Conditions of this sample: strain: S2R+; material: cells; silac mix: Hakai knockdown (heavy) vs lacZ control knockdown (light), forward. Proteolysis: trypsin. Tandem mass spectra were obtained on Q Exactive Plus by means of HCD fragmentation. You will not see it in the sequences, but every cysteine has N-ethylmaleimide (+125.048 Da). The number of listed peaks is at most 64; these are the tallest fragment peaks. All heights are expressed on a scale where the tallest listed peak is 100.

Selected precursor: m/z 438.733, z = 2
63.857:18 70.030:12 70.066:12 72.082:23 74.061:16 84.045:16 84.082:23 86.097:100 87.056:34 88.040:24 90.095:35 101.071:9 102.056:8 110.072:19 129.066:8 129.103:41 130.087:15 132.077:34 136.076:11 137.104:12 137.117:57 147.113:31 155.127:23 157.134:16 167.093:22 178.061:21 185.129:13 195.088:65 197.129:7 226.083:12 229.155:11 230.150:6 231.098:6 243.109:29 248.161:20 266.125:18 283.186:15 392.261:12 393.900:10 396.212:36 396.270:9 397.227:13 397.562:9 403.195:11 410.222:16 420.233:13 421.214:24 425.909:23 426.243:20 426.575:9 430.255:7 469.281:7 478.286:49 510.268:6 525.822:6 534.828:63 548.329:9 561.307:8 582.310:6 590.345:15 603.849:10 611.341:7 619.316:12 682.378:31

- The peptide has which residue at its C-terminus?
  Lysine, K.

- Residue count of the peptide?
  8 residues long.

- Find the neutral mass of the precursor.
  875.451 Da, found by subtracting 1.00728 from the m/z and multiplying the difference by 2.

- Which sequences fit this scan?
  GHAYSITK (confident, 99%)

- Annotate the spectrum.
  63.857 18 ?
70.030 12 ?
70.066 12 ?
72.082 23 ?
74.061 16 imm. T
84.045 16 ?
84.082 23 imm. K-NH3
86.097 100 imm. L/I
87.056 34 ?
88.040 24 ?
90.095 35 ?
101.071 9 ?
102.056 8 ?
110.072 19 imm. H
129.066 8 ?
129.103 41 y1-H2O
130.087 15 y1-NH3
132.077 34 ?
136.076 11 imm. Y
137.104 12 ?
137.117 57 ?
147.113 31 y1
155.127 23 ?
157.134 16 ?
167.093 22 a2
178.061 21 ?
185.129 13 ?
195.088 65 b2
197.129 7 ?
226.083 12 ?
229.155 11 ?
230.150 6 y2-H2O
231.098 6 ?
243.109 29 ?
248.161 20 y2
266.125 18 b3
283.186 15 ?
392.261 12 ?
393.900 10 ?
396.212 36 ?
396.270 9 ?
397.227 13 ?
397.562 9 ?
403.195 11 ?
410.222 16 y7²⁺
420.233 13 ?
421.214 24 ?
425.909 23 ?
426.243 20 ?
426.575 9 ?
430.255 7 ?
469.281 7 ?
478.286 49 ?
510.268 6 ?
525.822 6 ?
534.828 63 ?
548.329 9 ?
561.307 8 ?
582.310 6 ?
590.345 15 ?
603.849 10 ?
611.341 7 y5
619.316 12 ?
682.378 31 y6

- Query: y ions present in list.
  y1, y2, y5, y6 and y7.

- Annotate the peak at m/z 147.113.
  For m/z 147.113, the assignment is y1: the last residue (K), charge 1+.

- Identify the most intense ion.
  m/z 86.097: imm. L/I, the immonium ion of leucine or isoleucine.

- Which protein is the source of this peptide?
  Calpain-A (CalpA, Q11002), residues 298 to 305 (other genes whose proteins hold it: 1).